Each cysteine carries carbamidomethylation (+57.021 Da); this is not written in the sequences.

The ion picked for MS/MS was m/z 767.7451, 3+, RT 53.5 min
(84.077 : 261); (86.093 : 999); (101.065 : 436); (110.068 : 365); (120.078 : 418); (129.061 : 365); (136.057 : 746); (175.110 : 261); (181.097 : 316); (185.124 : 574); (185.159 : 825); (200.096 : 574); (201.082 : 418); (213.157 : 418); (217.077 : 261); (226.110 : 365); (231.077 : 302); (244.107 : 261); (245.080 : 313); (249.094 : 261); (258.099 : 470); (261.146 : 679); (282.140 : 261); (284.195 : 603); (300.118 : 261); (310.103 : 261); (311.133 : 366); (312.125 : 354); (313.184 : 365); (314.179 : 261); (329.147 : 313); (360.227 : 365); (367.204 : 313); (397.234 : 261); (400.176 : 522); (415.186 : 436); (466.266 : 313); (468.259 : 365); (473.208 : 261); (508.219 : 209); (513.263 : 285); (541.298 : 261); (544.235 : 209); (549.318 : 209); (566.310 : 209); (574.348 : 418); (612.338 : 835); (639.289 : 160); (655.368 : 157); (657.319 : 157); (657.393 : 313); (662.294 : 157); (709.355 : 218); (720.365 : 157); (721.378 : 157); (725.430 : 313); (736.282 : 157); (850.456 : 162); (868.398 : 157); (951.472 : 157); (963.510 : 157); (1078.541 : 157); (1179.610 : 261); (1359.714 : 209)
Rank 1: VLAEQALAQPTTDELM[+15.9949]TLVNK
Confidence: secure
Mods: oxidation on M16
Calculated monoisotopic mass: 2300.1934 Da
Error: +8.7 ppm
Share of listed intensity explained: 37%
Measured neutral mass: 2300.213 Da
Residues the ladder does not order: V1-L2, E4-Q5, A8-T11, E14-L15, T17-L18, N20-K21
Labelled peaks: 185.159 [a2], 213.157 [b2], 261.146 [y2], 284.195 [b3], 311.133 [AEQ-H2O internal], 313.184 [QAL internal], 329.147 [AEQ internal], 360.227 [y3], 400.176 [AEQA internal], 415.186 [PTTD internal], 541.298 [b5], 574.348 [y5], 612.338 [b6], 657.393 [y6-CH4SO], 721.378 [y6], 725.430 [b7], 963.510 [y8], 1078.541 [y9], 1179.610 [y10], 1359.714 [y12-H2O]

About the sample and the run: The proteins underwent trypsin digestion.